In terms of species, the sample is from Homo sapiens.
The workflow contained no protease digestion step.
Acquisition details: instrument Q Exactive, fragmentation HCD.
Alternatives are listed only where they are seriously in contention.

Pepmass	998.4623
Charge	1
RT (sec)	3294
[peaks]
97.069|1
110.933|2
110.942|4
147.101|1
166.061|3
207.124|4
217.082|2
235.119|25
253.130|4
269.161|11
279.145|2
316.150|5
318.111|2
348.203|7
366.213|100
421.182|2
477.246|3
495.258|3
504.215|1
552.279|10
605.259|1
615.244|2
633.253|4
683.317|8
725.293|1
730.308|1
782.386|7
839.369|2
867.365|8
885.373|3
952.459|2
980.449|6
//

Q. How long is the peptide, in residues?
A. The peptide has 9 residues.

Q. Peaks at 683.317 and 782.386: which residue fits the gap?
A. The interval measures 99.069 and matches valine (V), residue mass 99.068.

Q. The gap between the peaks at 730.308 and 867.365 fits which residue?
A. That is a gap of 137.057, so it matches histidine (H) (residue mass 137.059).

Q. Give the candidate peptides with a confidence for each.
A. SEVMGEPHL
Confidence: 99%

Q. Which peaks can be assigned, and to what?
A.
- internal PH-CO, 207.124
- b2, 217.082
- internal PH, 235.119
- y2, 269.161
- b3, 316.150
- internal MGE, 318.111
- y3-H2O, 348.203
- y3, 366.213
- internal GEPH, 421.182
- y4-H2O, 477.246
- y4, 495.258
- b5, 504.215
- y5, 552.279
- a6, 605.259
- b6-H2O, 615.244
- b6, 633.253
- y6, 683.317
- b7, 730.308
- y7, 782.386
- a8, 839.369
- b8, 867.365
- parent-H2O, 980.449

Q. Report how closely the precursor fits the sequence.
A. Calculation gives m/z 998.4612, hence an error of +1.1 ppm.